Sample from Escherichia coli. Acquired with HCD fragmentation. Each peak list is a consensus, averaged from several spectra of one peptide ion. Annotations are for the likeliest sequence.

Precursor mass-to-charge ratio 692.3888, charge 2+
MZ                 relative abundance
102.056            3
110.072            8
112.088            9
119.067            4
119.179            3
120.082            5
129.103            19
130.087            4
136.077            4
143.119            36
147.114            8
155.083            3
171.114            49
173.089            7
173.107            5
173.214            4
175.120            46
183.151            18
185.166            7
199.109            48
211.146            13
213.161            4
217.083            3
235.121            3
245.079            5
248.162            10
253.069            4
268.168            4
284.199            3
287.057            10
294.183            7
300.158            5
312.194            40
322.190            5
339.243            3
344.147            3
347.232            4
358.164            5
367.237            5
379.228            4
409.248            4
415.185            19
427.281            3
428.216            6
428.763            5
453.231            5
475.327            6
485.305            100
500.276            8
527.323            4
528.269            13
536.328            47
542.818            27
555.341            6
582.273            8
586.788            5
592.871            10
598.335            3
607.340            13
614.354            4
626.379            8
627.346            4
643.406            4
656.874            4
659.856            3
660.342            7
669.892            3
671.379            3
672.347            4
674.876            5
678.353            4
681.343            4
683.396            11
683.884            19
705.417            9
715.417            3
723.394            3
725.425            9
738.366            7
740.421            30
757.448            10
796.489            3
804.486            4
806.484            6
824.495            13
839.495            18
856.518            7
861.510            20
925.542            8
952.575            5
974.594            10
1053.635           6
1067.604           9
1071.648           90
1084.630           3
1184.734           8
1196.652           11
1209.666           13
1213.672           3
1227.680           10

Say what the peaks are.
102.056: immonium E, 112.088: immonium R-NH3, 143.119: a2, 171.114: b2, 175.120: y1, 185.166: internal-LV-CO, 213.161: internal-LV, 217.083: internal-ED-CO, 245.079: internal-ED, 300.158: b3, 344.147: internal-VED, 358.164: internal-EDL, 379.228: y6^2, 415.185: b4, 427.281: y3-NH3, 428.763: y7^2, 485.305: y8^2, 500.276: a5, 528.269: b5, 542.818: y9^2, 555.341: y4-NH3, 598.335: y10-H2O^2, 607.340: y10^2, 626.379: y5-NH3, 627.346: b6, 643.406: y5, 656.874: y11^2, 683.884: p-NH3^2, 740.421: y6-NH3, 757.448: y6, 839.495: y7-NH3, 856.518: y7, 952.575: y8-NH3, 1067.604: y9-NH3, 1084.630: y9, 1196.652: y10-NH3, 1209.666: b11, 1213.672: y10

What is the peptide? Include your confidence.
AVEDLVNAQIRR
Confidence: 0.99
Also possible: nothing close

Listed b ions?
b2, b3, b4, b5, b6 and b11.

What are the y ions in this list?
y1, y5, y6, y7, y8, y9, y10 and y11.

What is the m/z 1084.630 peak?
m/z: 1084.630 | Ion: y9 | Description: the last 9 residues (DLVNAQIRR), charge 1+